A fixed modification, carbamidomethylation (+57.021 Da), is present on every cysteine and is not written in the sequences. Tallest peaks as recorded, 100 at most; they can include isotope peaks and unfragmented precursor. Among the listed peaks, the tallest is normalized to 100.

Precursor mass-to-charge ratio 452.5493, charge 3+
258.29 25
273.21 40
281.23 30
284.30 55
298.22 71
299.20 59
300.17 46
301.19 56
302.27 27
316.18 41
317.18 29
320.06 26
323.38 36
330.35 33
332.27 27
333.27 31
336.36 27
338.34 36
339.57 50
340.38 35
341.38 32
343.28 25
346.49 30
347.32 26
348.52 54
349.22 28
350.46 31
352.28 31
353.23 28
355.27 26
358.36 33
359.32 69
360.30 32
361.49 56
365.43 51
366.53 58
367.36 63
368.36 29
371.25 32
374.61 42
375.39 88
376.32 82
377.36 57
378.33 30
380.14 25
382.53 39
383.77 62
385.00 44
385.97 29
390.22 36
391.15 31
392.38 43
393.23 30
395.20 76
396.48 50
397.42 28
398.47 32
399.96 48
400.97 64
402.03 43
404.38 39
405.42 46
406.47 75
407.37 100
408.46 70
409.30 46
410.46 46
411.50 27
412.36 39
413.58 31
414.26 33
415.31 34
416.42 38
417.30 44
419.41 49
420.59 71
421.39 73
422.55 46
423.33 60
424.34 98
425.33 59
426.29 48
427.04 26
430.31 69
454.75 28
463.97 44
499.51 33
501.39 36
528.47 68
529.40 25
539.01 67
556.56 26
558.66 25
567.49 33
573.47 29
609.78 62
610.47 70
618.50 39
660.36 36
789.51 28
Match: HYTEEEHAIAR [very strong]
PTMs: none
Elemental formula: C58H86N18O20
Calculated mass: 1354.6266 Da
Error: -0.4 ppm
Bonds covered: 5 of 10
Protein: Nodulin-like domain-containing protein (TCDM_08887, V5BFV8)
Position in protein: 278-288
Organism: Trypanosoma cruzi
Order not shown by the fragments: H1-Y2, T3-E5, I9-R11
Peak identities: 359.32 y3; 430.31 y4; 567.49 y5; 284.30 y5(2+); 528.47 y9(2+); 301.19 b2; 660.36 b5; 789.51 b6; 463.97 b7(2+); 499.51 b8(2+); 454.75 b7-18(2+); 273.21 a2

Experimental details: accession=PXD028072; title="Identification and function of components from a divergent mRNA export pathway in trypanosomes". The specimen is from Trypanosoma cruzi Dm28c. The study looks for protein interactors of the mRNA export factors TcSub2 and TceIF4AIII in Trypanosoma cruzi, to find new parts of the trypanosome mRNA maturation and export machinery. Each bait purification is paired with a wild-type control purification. Digestion: trypsin. The mass spectrometer was LTQ Orbitrap XL ETD. Fragment masses are of low resolution, good to about 0.5 m/z.